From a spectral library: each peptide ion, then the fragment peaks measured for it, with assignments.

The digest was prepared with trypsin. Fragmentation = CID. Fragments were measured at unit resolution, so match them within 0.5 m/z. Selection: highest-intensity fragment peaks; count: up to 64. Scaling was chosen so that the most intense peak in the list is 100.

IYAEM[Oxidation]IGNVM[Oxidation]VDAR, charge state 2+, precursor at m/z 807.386
[246.17,11] y2
[361.14,11] y3
[460.22,14] y4
[542.28,12]
[563.19,11]
[589.10,12]
[607.22,30] y5
[608.23,13] y5 M+1
[624.16,13] b5
[625.34,11]
[629.28,29]
[631.32,17]
[632.29,14]
[649.17,11]
[654.27,19]
[669.40,24] y12++
[692.21,15]
[702.29,17]
[703.25,11]
[706.12,39] y6
[707.24,23] y6 M+1
[712.26,15]
[722.10,13]
[737.21,27] b6
[753.30,20]
[754.23,13]
[762.10,12]
[763.06,17]
[767.90,13]
[768.97,13]
[771.06,38]
[772.17,41]
[773.11,14]
[775.56,40]
[776.57,26]
[777.87,16]
[779.94,18]
[780.59,21]
[781.35,27]
[782.52,12]
[784.35,15]
[788.16,22]
[789.07,90]
[789.69,45]
[790.32,100]
[791.26,31]
[792.23,11]
[794.36,16] b7
[795.33,17]
[798.00,20]
[798.97,30]
[877.28,48] y8
[878.23,26] y8 M+1
[879.31,12]
[909.44,24]
[910.34,11]
[987.36,12]
[990.36,20] y9
[991.40,15] y9 M+1
[1008.36,15]
[1009.30,16]
[1018.19,16]
[1034.54,12]
[1105.19,16]
Assignment confidence: near certain

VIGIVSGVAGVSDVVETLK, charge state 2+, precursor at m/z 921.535
[589.07,11] y5
[612.16,8]
[674.02,11]
[684.33,7]
[697.40,7] a8
[720.24,9]
[725.28,14] b8
[726.36,8] b8 M+1
[735.88,32]
[736.96,8]
[738.26,100]
[739.17,39]
[740.20,10]
[745.07,8]
[757.88,14]
[776.29,10]
[782.99,9]
[785.20,9]
[794.21,9]
[796.31,31] b9
[797.36,8] b9 M+1
[803.24,12] y7
[809.24,12]
[810.17,7]
[814.31,11]
[814.97,17]
[840.23,11]
[853.27,8] b10
[854.53,12]
[855.35,7]
[863.97,27]
[875.86,7]
[890.30,31] y8
[891.39,17] y8 M+1
[892.31,8]
[894.22,7]
[898.14,10]
[903.21,15]
[903.99,15]
[905.21,14]
[912.37,9] precursor-H2O++
[952.43,11] b11
[953.26,7] b11 M+1
[978.21,12]
[1013.62,53]
[1014.66,14]
[1039.18,8]
[1046.40,38] y10
[1047.39,27] y10 M+1
[1048.41,10]
[1115.53,15]
[1117.45,38] y11
[1118.45,20] y11 M+1
[1119.27,7]
[1158.00,7]
[1173.51,16]
[1174.39,15]
[1175.41,15]
[1271.38,9]
[1272.40,7]
[1273.49,10] y13
[1274.47,8] y13 M+1
[1360.53,10] y14
[1361.51,8] y14 M+1
Assignment confidence: near certain